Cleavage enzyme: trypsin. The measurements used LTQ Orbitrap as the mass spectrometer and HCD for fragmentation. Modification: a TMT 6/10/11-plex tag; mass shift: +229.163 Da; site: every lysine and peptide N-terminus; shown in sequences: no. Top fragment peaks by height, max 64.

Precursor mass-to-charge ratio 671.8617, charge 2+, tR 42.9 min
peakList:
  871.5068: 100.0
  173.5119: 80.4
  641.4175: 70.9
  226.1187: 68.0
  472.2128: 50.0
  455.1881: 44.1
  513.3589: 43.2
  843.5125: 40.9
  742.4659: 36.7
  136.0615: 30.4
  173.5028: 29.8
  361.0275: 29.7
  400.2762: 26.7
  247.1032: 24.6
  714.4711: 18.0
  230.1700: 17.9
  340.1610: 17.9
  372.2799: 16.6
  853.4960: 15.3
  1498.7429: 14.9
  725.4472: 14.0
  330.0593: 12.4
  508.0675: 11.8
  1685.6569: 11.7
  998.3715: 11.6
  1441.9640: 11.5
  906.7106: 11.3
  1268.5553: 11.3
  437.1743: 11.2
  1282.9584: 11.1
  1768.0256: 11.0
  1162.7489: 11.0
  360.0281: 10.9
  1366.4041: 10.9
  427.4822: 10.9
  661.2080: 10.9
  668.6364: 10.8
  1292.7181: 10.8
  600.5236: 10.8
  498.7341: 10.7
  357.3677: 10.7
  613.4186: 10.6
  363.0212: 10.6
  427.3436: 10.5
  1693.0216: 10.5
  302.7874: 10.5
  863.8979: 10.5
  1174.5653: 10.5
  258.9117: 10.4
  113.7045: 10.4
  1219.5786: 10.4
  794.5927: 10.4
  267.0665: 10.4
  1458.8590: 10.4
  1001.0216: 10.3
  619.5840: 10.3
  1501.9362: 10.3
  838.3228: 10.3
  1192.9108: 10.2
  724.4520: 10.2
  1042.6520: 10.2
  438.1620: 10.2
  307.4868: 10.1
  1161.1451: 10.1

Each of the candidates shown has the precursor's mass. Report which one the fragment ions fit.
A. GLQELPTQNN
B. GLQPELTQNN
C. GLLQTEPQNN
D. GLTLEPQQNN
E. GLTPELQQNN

Choose C, GLLQTEPQNN.

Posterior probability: 0.99
Assigned peaks: [(247.10, "y(2)"), (472.21, "y(4)"), (400.28, "b(2)"), (513.36, "b(3)"), (641.42, "b(4)"), (742.47, "b(5)"), (871.51, "b(6)"), (455.19, "y(4)-17"), (724.45, "b(5)-18"), (853.50, "b(6)-18"), (372.28, "a(2)"), (613.42, "a(4)"), (714.47, "a(5)"), (843.51, "a(6)"), (340.16, "internal PQN"), (230.17, "intact tag")]